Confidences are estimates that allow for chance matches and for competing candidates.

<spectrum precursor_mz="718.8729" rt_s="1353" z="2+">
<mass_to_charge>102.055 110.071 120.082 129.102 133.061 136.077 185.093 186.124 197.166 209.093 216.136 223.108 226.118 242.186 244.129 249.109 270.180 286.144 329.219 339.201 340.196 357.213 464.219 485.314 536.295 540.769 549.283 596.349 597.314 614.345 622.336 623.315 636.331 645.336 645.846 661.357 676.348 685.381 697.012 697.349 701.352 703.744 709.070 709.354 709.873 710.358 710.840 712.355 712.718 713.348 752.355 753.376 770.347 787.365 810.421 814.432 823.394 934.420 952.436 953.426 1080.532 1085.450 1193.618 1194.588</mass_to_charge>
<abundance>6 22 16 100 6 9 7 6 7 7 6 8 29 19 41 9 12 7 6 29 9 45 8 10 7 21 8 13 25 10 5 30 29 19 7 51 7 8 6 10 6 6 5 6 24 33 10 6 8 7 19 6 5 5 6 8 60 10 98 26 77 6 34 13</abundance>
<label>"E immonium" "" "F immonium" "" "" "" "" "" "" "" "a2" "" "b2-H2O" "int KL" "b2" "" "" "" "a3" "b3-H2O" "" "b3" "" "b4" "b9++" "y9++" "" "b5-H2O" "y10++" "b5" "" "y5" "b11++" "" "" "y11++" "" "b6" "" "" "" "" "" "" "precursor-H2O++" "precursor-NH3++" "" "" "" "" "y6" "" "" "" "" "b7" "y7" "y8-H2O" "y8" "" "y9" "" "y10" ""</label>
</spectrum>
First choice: DKLKEAETRAEF [confident]
Molecular formula: C62H101N17O22 | Calculated mass: 1435.7307 Da | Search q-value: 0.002 | Neutral mass: 1435.731 Da

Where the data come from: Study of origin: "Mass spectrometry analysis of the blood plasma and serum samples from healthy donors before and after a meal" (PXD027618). The biological material was derived from Homo sapiens. Conditions of this sample: material: blood serum; clinical group: healthy; extract: endogenous peptides (below 10 kDa ultrafiltrate, C18 desalted). The peptides were not produced by a protease digestion step. The measurements were made on Q Exactive HF.